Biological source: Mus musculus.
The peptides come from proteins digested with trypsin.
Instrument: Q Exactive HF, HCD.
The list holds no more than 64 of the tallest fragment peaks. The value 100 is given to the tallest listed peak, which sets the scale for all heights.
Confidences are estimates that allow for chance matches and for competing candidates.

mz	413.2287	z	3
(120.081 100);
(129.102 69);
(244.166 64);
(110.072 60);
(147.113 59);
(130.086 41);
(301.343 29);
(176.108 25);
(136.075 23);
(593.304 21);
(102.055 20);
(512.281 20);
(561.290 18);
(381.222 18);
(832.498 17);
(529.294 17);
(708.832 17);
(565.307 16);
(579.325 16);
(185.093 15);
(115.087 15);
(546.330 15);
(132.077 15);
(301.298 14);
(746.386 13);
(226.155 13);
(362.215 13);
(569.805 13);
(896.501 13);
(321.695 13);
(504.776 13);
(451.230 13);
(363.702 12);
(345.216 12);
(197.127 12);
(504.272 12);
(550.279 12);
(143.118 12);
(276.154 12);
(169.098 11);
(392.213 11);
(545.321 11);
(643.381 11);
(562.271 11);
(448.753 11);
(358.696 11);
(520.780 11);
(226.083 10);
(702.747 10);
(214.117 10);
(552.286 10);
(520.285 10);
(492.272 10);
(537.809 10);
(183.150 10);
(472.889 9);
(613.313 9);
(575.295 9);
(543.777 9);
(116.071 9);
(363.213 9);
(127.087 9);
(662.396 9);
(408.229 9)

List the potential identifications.
1. VNQGLIRM(ox)YK	99%

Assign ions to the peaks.
147.113: y1; 613.313: y4; 363.702: y5^2+; 896.501: y7; 448.753: y7^2+; 569.805: y9^2+; 214.117: b2; 512.281: b5; 129.102: y1-H2O; 130.086: y1-NH3; 662.396: y5-CH4SO; 832.498: y7-CH4SO; 504.272: y8-NH3^2+; 537.809: y9-CH4SO^2+; 561.290: y9-NH3^2+; 136.075: immonium Y; 504.776: y8-NH3^2+ M+1

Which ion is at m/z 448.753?
At m/z 448.753: y7^2+, corresponding to the last 7 residues (GLIRMYK), charge 2+.